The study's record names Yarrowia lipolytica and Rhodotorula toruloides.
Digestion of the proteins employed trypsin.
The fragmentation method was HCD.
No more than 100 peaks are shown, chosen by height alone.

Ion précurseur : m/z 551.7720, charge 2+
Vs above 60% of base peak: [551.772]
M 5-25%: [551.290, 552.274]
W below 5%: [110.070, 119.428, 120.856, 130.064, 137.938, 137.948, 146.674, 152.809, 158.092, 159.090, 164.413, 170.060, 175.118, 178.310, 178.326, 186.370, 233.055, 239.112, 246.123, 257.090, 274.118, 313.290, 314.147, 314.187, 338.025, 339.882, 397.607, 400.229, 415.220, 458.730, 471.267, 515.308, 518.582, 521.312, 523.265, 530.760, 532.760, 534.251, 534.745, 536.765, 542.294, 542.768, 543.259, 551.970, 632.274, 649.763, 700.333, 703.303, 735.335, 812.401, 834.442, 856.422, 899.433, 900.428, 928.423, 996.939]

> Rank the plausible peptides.
WSSDRAPQR
ID confidence: 99%

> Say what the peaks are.
y1 +R 175.118; y3 +PQ 400.229; y4 +A 471.267; y5(2+) +R 314.187; y7(2+) +SD 415.220; y8(2+) +S 458.730; b2 +WS 274.118; b5 +SDR 632.274; b6 +A 703.303; b8 +PQ 928.423; y1-NH3 158.092; y7-NH3 812.401; y8-NH3 899.433; a2 246.123; a8 900.428; prec-H2O(2+) 542.768; prec-NH3(2+) 543.259; prec(2+) 551.772; W immonium 159.090; prec(2+) M+1 552.274

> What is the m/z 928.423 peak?
Ion: b8. m/z: 928.423. Corresponds to the first 8 residues (WSSDRAPQ), charge 1+.